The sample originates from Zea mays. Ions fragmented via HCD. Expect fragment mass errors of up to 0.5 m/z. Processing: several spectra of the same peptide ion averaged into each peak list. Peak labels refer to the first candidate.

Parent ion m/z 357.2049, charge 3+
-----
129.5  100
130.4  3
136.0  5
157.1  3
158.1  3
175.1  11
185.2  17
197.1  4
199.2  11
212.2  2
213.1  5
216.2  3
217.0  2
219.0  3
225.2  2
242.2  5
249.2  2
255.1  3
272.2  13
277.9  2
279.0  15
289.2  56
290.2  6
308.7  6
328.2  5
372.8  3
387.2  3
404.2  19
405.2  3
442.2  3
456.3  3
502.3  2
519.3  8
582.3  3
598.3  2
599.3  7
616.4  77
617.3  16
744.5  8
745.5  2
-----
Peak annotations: 616.4 = y5, 289.2 = y2, 404.2 = y3, 185.2 = a2, 617.3 = y5 iso1, 272.2 = y2-NH3, 175.1 = y1, 519.3 = y4, 744.5 = y6, 599.3 = y5-NH3, 308.7 = y5^2, 213.1 = b2, 372.8 = y6^2, 158.1 = y1-NH3, 405.2 = y3 iso1, 387.2 = y3-NH3, 157.1 = y1-H2O, 502.3 = y4-NH3, 745.5 = y6 iso1
Peptide call: VLLKPDDNR 0.99
Monoisotopic mass: 1068.5928 Da
Explained intensity: 59%
Backbone bonds with an ion: 7 of 8
Order not fixed by the main ion series: V1-L2